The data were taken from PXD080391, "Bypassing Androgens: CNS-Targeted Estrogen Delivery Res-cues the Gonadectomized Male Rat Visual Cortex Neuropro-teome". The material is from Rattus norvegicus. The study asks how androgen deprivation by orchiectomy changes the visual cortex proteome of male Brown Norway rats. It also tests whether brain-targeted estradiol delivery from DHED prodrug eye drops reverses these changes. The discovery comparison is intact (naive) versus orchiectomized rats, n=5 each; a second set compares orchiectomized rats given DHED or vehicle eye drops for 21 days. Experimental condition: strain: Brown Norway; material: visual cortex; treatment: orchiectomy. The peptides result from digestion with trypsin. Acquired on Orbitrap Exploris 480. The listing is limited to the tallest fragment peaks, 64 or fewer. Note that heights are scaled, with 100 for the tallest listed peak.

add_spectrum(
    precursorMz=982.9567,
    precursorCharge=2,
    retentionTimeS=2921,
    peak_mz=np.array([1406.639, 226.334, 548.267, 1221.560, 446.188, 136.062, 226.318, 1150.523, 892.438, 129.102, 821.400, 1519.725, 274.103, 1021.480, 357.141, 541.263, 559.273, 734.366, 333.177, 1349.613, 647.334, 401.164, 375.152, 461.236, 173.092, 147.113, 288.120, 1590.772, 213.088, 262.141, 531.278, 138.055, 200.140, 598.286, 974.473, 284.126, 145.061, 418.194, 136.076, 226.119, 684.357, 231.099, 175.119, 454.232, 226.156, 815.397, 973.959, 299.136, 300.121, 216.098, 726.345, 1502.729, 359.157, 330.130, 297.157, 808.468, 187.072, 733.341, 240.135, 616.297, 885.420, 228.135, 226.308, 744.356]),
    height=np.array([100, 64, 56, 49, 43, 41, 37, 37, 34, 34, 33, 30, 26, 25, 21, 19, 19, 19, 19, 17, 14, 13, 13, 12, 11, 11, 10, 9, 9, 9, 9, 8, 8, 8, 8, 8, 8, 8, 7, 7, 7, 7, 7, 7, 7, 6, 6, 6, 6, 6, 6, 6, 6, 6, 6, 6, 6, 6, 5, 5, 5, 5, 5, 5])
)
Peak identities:
147.113	y1+ +K
262.141	y2+ +D
333.177	y3+ +A
461.236	y4+ +Q
548.267	y5+ +S
647.334	y6+ +V
734.366	y7+ +S
821.400	y8+ +S
892.438	y9+ +A
1021.480	y10+ +E
1150.523	y11+ +E
1221.560	y12+ +A
1349.613	y13+ +Q
1406.639	y14+ +G
1519.725	y15+ +L
1590.772	y16+ +A
145.061	b2+ +SG
274.103	b3+ +E
375.152	b4+ +T
446.188	b5+ +A
559.273	b6+ +L
616.297	b7+ +G
744.356	b8+ +Q
815.397	b9+ +A
129.102	y1-H2O+
357.141	b4-H2O+
541.263	b6-H2O+
598.286	b7-H2O+
726.345	b8-H2O+
418.194	a5+
531.278	a6+
973.959	precursor-H2O++
173.092	internal TA
187.072	internal GE
213.088	internal ET-H2O
216.098	internal SQ
231.099	internal ET
288.120	internal GET
330.130	internal AEE
359.157	internal GETA
401.164	internal AEEA
Top candidate: SGETALGQAEEASSVSQADK
Match confidence: confident, 99%
Monoisotopic mass: 1963.8971 Da | Precursor mass error: +0.9 ppm | Matched intensity: 74% | Bonds covered: 18 of 19 | Source protein: A-kinase anchor protein 5 (Akap5, P24587) | Taxon: Rattus norvegicus | Neutral mass: 1963.899 Da | Residues whose order the peaks leave open: S1-G2